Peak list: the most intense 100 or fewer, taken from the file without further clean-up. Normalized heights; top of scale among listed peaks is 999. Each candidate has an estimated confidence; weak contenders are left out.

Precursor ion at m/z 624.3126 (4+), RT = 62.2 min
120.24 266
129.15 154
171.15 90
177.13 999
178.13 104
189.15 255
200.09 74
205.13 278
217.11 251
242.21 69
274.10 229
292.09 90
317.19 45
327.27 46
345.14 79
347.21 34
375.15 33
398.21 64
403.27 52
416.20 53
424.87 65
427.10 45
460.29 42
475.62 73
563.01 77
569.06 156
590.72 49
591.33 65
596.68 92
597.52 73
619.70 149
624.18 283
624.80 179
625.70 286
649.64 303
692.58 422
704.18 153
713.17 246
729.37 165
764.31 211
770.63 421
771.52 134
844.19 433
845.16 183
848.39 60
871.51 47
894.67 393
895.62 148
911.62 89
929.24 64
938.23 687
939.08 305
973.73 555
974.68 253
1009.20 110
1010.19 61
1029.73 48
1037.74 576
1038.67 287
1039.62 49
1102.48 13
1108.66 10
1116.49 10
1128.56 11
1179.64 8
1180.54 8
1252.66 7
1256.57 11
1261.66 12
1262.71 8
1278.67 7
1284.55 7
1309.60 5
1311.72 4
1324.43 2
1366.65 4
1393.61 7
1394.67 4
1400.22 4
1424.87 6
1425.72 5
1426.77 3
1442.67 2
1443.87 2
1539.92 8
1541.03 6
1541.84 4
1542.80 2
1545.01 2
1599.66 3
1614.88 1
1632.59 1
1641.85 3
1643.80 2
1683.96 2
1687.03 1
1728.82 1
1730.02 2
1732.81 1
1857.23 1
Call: GFSEGAASTFDYSLKDRAPFTVK (0.99)
Chemical formula: C113H168N28O36
Calculated mass: 2493.2176 Da
Matched intensity: 58%
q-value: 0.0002
From protein: Intermembrane lipid transfer protein VPS13C (Vps13c, Q8BX70)
Location: 2400-2422
Protein's organism: Mus musculus
Observed mass: 2493.221 Da
Stretches of unproven order: G1-F2, Y12-A18, P19-F20, T21-K23
Peak assignments: {"347.21": "y3", "591.33": "y5", "713.17": "y12(2+)", "475.62": "y12(3+)", "770.63": "y13(2+)", "844.19": "y14(2+)", "563.01": "y14(3+)", "894.67": "y15(2+)", "596.68": "y15(3+)", "938.23": "y16(2+)", "973.73": "y17(2+)", "649.64": "y17(3+)", "1009.20": "y18(2+)", "1037.74": "y19(2+)", "764.31": "y21(3+)", "205.13": "b2", "292.09": "b3", "129.15": "y1-H2O", "704.18": "y12-H2O(2+)", "274.10": "b3-H2O", "403.27": "b4-H2O", "460.29": "b5-H2O", "177.13": "a2", "729.37": "y20-H2O(3+) or y20-NH3(3+)", "120.24": "imm. F"}

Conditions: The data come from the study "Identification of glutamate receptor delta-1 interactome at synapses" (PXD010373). The sample was prepared from Mus musculus. Conditions of this sample: strain: Swiss; material: brain synaptic membrane fraction; time: postnatal day 15; extract: immunoprecipitation, on-bead tryptic digest. The protease used was trypsin. The instrument in this experiment was Orbitrap Fusion Lumos; ions were fragmented by HCD. Low-resolution MS/MS; allow 0.5 m/z on fragment masses.